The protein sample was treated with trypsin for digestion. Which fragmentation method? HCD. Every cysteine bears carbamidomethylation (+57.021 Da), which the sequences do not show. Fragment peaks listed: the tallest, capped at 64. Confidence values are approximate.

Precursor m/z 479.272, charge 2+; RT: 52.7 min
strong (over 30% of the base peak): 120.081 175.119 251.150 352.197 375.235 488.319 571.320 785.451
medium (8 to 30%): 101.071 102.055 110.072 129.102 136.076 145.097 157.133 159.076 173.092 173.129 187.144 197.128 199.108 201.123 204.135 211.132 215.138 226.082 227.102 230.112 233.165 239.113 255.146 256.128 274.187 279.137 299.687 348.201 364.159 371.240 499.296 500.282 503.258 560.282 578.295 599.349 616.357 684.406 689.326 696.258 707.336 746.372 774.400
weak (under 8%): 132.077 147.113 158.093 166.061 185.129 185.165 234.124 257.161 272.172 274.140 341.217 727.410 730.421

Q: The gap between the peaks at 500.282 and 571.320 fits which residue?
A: Gap of 71.038 observed, consistent with residue mass 71.037 for alanine (A).

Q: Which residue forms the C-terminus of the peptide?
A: Arginine, i.e. R.

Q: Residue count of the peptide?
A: 9 residues in total.

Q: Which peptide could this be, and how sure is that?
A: TATIAEVPR - very strong

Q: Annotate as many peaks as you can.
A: 571.320 y5, 175.119 y1, 785.451 y7, 145.097 a2, 173.092 b2, 102.055 imm E, 684.406 y6, 500.282 y4, 371.240 y3, 256.128 b3-18, 255.146 y2-17, 272.172 y2, 274.140 b3, 158.093 y1-17

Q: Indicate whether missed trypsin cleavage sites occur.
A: Zero.

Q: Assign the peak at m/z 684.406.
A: The ion at m/z 684.406 is y6, corresponding to the last 6 residues (IAEVPR), charge 1+.

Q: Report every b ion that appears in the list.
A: b2 and b3.